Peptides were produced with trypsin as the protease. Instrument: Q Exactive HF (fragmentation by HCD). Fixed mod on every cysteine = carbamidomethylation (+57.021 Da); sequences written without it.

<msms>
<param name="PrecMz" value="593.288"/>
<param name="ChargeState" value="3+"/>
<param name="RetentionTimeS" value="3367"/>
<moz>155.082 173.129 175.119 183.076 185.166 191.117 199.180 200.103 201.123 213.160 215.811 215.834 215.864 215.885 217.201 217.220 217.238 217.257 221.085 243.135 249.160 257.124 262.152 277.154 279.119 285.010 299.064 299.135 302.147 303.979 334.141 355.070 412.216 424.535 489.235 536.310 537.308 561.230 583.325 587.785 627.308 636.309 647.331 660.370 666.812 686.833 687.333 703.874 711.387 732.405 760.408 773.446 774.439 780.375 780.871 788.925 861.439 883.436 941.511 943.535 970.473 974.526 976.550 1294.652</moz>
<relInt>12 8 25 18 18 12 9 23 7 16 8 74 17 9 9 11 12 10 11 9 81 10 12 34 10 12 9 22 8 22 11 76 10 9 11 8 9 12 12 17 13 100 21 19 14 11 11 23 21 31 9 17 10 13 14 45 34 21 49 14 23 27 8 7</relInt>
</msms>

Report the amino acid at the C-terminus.
That is arginine (R).

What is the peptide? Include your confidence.
#1 YLETPGFSGDGAHALSR	99%

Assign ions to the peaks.
636.309 -> y(13)(2+), 249.160 -> a(2), 277.154 -> b(2), 175.119 -> y(1), 970.473 -> y(10), 883.436 -> y(9), 711.387 -> y(7), 587.785 -> y(12)(2+), 627.308 -> y(13)-H2O(2+), 262.152 -> y(2), 561.230 -> int PGFSGD, 583.325 -> y(5), 687.333 -> y(14)(2+) isotope, 489.235 -> b(4)-H2O, 686.833 -> y(14)(2+), 302.147 -> int PGF

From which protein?
Protein N-lysine methyltransferase METTL21D (VCPKMT, A0AAF6DLF8), residues 52 to 68.

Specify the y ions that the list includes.
y1, y2, y5, y7, y9, y10, y12, y13 and y14.

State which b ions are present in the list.
b2.

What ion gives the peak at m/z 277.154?
It is b(2) at m/z 277.154: the first 2 residues (YL), charge 1+.